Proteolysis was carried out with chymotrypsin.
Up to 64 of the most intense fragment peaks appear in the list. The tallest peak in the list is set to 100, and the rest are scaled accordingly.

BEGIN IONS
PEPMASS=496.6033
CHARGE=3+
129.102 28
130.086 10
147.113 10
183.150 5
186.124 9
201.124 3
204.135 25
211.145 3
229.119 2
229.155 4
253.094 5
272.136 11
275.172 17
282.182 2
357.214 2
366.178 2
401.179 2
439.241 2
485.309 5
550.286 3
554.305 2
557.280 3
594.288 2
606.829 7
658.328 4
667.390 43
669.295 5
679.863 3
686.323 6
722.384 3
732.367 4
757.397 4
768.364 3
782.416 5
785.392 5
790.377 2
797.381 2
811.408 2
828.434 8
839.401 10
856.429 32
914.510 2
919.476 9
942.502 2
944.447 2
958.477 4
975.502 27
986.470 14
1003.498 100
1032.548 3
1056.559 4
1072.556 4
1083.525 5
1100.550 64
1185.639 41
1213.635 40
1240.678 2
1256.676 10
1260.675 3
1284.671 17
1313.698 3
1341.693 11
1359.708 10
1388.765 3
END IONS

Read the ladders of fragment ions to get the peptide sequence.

Precursor (3+) at m/z 496.6033: neutral mass 1486.788 Da.

Take water plus a proton (19.018) as the start and read the y series from the C-terminus:
y1 147.113: +128.095 = K
y2 204.135: +57.022 = G
y3 275.172: +71.037 = A
y5 485.309: +210.137 = possibly L/I + P
Spacing between the final y ion and MH+: 1002.49 = an unresolved gap

Reading the b ions from the N-terminus, with a proton (1.007) as the start:
b2 272.136: +271.129 = possibly D + R
b3 401.179: +129.043 = E
b4 557.280: +156.101 = R
b5 686.323: +129.043 = E
b6 785.392: +99.069 = V
b7 856.429: +71.037 = A
b8 1003.498: +147.069 = F
b9 1100.550: +97.052 = P
b10 1213.635: +113.085 = L/I
b11 1284.671: +71.036 = A
b12 1341.693: +57.022 = G
What remains between the final b ion and the whole peptide (MH+, less water)? 128.09 = K

Result: <gap 271.129>EREVAFPLAGK, incomplete where a mass is shown. Any L could be I.

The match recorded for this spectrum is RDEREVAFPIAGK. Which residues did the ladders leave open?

271.129 = RD (calculated 271.128)
Total: 1486.789 Da calculated, 1486.788 Da from the precursor.

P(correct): 99%
Peaks accounted for:
1003.498,b8
1100.550,b9
1185.639,a10
1213.635,b10
856.429,b7
129.102,y1-H2O
975.502,a8
204.135,y2
275.172,y3
1284.671,b11
986.470,b8-NH3
272.136,b2
1341.693,b12
147.113,y1
839.401,b7-NH3
130.086,y1-NH3
1256.676,a11
186.124,y2-H2O
828.434,a7
686.323,b5
183.150,int. PI-CO
785.392,b6
485.309,y5
1083.525,b9-NH3
669.295,b5-NH3
1072.556,a9
757.397,a6
658.328,a5
557.280,b4
1313.698,y12-H2O
211.145,int. PI
201.124,int. EV-CO
768.364,b6-NH3
229.119,int. EV
282.182,int. PIA
401.179,b3